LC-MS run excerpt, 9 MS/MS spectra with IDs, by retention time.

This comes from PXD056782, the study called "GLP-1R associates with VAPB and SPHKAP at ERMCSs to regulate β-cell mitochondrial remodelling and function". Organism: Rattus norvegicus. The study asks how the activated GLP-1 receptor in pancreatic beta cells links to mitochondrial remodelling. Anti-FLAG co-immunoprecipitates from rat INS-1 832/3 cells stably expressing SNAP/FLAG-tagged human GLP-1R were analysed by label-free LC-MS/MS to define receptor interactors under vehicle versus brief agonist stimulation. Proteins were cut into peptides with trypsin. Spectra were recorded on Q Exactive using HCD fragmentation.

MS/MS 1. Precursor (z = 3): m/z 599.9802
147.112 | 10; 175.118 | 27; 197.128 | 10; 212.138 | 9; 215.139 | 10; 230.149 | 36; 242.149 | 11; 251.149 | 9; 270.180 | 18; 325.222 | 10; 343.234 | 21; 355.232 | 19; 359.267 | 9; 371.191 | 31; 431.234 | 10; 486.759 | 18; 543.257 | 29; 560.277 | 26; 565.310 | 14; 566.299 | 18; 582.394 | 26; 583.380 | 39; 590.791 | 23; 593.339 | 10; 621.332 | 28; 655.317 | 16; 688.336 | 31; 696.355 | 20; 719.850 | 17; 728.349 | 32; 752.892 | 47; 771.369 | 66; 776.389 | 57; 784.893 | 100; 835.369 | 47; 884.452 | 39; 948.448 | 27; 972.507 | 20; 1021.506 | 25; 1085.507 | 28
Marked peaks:
175.118: y1 +R
431.234: y3 +QQ
560.277: y4 +E
688.336: y5 +Q
835.369: y6 +M[Oxidation]
948.448: y7 +I
1085.507: y8 +H
543.257: y8²⁺
728.349: y11²⁺ +EQL
784.893: y12²⁺ +L
566.299: y13³⁺ +K
230.149: b2 +TK
343.234: b3 +L
771.369: y6-CH4SO
884.452: y7-CH4SO
590.791: y9-H2O²⁺
655.317: y10-NH3²⁺
696.355: y11-CH4SO²⁺
752.892: y12-CH4SO²⁺
776.389: y12-NH3²⁺
212.138: b2-H2O
325.222: b3-H2O
242.149: QL internal
251.149: LH internal
371.191: LEQ internal
Proposed sequence: TKLEQLHIM[Oxidation]QEQQR (very strong, 99%)

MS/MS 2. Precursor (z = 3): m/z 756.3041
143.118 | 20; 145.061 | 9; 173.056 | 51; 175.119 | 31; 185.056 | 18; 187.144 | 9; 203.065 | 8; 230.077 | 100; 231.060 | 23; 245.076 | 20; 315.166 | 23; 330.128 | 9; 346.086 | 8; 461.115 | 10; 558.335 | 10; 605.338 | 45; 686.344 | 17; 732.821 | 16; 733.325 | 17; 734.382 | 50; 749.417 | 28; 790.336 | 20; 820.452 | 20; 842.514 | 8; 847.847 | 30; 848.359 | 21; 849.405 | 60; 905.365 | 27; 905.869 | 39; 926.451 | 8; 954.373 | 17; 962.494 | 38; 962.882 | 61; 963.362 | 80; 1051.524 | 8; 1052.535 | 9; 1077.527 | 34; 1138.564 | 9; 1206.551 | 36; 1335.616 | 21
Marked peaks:
175.119: y1 +R
605.338: y6
734.382: y7 +E
849.405: y8 +D
962.494: y9 +L
1077.527: y10 +D
1206.551: y11 +E
1335.616: y12 +E
732.821: y13²⁺ +E
790.336: y14²⁺ +D
847.847: y15²⁺ +D
905.365: y16²⁺ +D
962.882: y17²⁺ +D
173.056: b2 +DG
230.077: b3 +G
954.373: y17-NH3²⁺
145.061: a2
203.065: DD-CO internal
231.060: DD internal
245.076: DE internal
346.086: DDD internal
461.115: DDDD internal
733.325: y13²⁺ M+1
905.869: y16²⁺ M+1
Proposed sequence: DGGLDDDDEEEDLDEGSGTKR (very strong, 99%)

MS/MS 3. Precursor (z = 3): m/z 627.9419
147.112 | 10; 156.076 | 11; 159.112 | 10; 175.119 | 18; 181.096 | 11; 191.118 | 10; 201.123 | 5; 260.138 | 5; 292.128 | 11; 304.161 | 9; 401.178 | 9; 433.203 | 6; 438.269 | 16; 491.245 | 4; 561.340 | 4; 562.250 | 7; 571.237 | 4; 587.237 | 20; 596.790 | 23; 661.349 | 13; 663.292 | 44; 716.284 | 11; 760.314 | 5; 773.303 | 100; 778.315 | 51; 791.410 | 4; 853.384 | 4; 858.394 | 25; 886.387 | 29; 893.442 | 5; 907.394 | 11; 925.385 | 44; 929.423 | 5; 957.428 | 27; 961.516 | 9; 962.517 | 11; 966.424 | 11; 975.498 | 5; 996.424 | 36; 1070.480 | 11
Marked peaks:
175.119: y1 +R
304.161: y2 +E
433.203: y3 +E
562.250: y4 +E
663.292: y5 +T
778.315: y6 +D
925.385: y7 +F
996.424: y8 +A
401.178: b3 +RED
587.237: b5 +GE
716.284: b6 +E
773.303: b7 +G
886.387: b8 +I
957.428: b9 +A
760.314: y6-H2O
858.394: a8
929.423: a9
Proposed sequence: REDGEEGIAFDTEEER (very strong, 99%)

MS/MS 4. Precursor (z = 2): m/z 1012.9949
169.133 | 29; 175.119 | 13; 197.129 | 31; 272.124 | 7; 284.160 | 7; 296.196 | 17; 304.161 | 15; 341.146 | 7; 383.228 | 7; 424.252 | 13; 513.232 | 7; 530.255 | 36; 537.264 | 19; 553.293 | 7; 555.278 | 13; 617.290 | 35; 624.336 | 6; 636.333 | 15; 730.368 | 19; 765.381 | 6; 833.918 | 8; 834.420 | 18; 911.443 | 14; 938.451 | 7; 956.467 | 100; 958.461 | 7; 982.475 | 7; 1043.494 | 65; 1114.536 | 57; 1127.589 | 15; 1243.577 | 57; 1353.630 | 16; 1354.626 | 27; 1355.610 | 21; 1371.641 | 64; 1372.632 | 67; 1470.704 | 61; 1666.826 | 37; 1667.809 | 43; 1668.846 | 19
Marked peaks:
175.119: y1 +R
304.161: y2 +E
530.255: y4 +PE
617.290: y5 +S
730.368: y6 +L
956.467: y8 +PE
1043.494: y9 +S
1114.536: y10 +A
1243.577: y11 +E
1371.641: y12 +Q
1470.704: y13 +V
1666.826: y15 +PV
833.918: y15²⁺
272.124: b3 +EAA
555.278: b6 +SPV
911.443: b9 +VQE
982.475: b10 +A
513.232: y4-NH3
938.451: y8-H2O
1353.630: y12-H2O
1354.626: y12-NH3
341.146: b4-H2O
537.264: b6-H2O
636.333: b7-H2O
765.381: b8-NH3
169.133: PV-CO internal
197.129: PV internal
284.160: SPV internal
296.196: PVV internal
383.228: SPVV internal
424.252: PVVQ internal
624.336: PVVQEA internal
Proposed sequence: EAASPVVQEASPELSPEER (very strong, 99%)

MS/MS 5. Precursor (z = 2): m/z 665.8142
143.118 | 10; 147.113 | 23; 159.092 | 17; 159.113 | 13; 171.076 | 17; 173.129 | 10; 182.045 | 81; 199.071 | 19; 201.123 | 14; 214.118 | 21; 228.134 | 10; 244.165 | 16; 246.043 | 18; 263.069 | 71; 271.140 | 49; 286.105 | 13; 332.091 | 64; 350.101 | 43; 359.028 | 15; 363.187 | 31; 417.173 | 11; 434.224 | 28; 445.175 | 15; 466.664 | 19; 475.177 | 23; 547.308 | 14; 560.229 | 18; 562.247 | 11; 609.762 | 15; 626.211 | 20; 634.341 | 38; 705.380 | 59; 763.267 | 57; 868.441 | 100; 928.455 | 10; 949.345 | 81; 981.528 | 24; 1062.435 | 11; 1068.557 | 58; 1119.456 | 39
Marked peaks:
147.113: y1 +K
363.187: y3 +SE
434.224: y4 +A
547.308: y5 +L
634.341: y6 +S
705.380: y7 +A
868.441: y8 +Y
981.528: y9 +L
1068.557: y10 +S
263.069: b2 +DM[Oxidation]
350.101: b3 +S
199.071: b2-CH4SO
286.105: b3-CH4SO
332.091: b3-H2O
445.175: b4-H2O
562.247: b5-CH4SO
173.129: SL-CO internal
201.123: SL internal
Proposed sequence: DM[Oxidation]SLYASLASEK (very strong, 99%)

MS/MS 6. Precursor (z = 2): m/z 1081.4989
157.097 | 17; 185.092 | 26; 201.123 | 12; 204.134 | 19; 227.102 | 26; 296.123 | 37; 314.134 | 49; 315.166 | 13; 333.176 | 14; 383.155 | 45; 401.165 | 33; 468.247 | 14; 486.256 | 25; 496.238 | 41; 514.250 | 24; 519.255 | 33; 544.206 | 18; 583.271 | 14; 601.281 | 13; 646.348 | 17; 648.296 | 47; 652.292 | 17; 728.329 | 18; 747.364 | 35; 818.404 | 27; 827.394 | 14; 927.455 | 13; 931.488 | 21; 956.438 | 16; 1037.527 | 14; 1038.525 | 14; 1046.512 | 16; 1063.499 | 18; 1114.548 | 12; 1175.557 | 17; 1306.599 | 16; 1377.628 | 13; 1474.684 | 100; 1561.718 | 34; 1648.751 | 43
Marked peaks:
204.134: y2 +GK
333.176: y3 +E
519.255: y4 +W
648.296: y5 +E
747.364: y6 +V
818.404: y7 +A
931.488: y8 +L
1046.512: y9 +D
1175.557: y10 +E
1306.599: y11 +M
1377.628: y12 +A
1474.684: y13 +P
1561.718: y14 +S
1648.751: y15 +S
185.092: b2 +SP
314.134: b3 +E
401.165: b4 +S
514.250: b5 +L
601.281: b6 +S
315.166: y3-H2O
296.123: b3-H2O
383.155: b4-H2O
496.238: b5-H2O
583.271: b6-H2O
157.097: a2
486.256: a5
201.123: SL internal
227.102: PE internal
544.206: PAMED internal
Proposed sequence: SPESLSSPAMEDLAVEWEGK (very strong, 99%)

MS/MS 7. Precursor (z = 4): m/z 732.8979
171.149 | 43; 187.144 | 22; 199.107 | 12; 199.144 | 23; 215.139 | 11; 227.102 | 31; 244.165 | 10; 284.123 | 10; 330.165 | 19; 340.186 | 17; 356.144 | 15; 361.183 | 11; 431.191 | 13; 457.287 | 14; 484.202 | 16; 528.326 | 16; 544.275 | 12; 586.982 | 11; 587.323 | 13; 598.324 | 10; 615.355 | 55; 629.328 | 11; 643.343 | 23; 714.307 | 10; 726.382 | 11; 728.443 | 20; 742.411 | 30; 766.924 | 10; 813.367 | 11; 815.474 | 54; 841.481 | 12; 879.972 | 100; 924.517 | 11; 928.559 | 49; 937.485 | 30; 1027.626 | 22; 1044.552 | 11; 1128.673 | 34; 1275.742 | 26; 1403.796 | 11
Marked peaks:
244.165: y2 +PK
457.287: y4 +GR
528.326: y5 +A
615.355: y6 +S
728.443: y7 +L
815.474: y8 +S
928.559: y9 +L
1027.626: y10 +V
1128.673: y11 +T
1275.742: y12 +F
1403.796: y13 +Q
766.924: y14²⁺ +E
879.972: y16²⁺ +PE
586.982: y16³⁺
937.485: y17²⁺ +D
1044.552: y19²⁺ +TL
199.144: b2 +VV
629.328: b6
742.411: b7 +L
841.481: b8 +V
598.324: y6-NH3
924.517: b9-H2O
171.149: a2
187.144: TL-CO internal
199.107: PE-CO internal
215.139: TL internal
227.102: PE internal
284.123: GPE internal
330.165: TLD internal
340.186: PEL internal
356.144: PEE internal
431.191: FGPE internal
484.202: PEEQ internal
Proposed sequence: VVFGPELVTLDPEEQFTVLSLSAGRPK (very strong, 99%)

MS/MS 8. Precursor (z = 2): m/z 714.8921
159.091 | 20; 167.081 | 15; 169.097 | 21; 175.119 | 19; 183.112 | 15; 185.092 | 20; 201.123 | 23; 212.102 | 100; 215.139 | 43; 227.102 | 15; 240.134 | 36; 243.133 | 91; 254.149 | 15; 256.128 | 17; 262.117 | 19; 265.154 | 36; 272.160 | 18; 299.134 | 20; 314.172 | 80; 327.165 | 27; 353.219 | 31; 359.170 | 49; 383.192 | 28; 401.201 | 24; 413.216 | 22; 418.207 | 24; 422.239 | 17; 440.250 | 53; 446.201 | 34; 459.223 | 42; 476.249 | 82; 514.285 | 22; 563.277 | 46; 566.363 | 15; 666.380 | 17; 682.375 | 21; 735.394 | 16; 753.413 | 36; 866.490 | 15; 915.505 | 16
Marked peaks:
265.154: y2 +FV
476.249: y4 +PN
563.277: y5 +S
243.133: b2 +LE
314.172: b3 +A
514.285: b5 +LS
682.375: b7 +PA
753.413: b8 +A
866.490: b9 +L
459.223: y4-NH3
735.394: b8-H2O
215.139: a2
167.081: SP-H2O internal
169.097: PA internal
183.112: LS-H2O internal
185.092: SP internal
201.123: LS internal
212.102: PN internal
240.134: PAA internal
254.149: ALS-H2O internal
256.128: SPA internal
262.117: NF internal
272.160: ALS internal
299.134: SPN internal
327.165: SPAA internal
353.219: PAAL internal
359.170: PNF internal
401.201: EALS internal
440.250: PAALS internal
446.201: SPNF internal
Proposed sequence: LEALSPAALSPNFV (very strong, 98%)

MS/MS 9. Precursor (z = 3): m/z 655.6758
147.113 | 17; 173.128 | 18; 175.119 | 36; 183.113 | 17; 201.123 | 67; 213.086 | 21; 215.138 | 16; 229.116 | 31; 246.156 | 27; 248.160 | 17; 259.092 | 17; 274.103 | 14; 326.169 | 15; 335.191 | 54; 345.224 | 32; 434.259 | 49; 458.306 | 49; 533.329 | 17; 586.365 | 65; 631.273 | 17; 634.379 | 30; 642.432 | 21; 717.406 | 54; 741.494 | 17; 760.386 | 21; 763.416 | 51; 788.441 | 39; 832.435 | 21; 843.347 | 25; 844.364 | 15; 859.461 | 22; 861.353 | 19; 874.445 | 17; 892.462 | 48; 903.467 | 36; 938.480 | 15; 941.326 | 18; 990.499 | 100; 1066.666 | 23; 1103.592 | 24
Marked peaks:
175.119: y1 +R
246.156: y2 +A
345.224: y3 +V
458.306: y4 +L
586.365: y5 +Q
717.406: y6 +M
788.441: y7 +A
903.467: y8 +D
990.499: y9 +S
1103.592: y10 +I
229.116: b2 +EV
201.123: a2
274.103: SDA internal
Proposed sequence: EVFLSQSAISDAMQLVAR (very strong, 99%)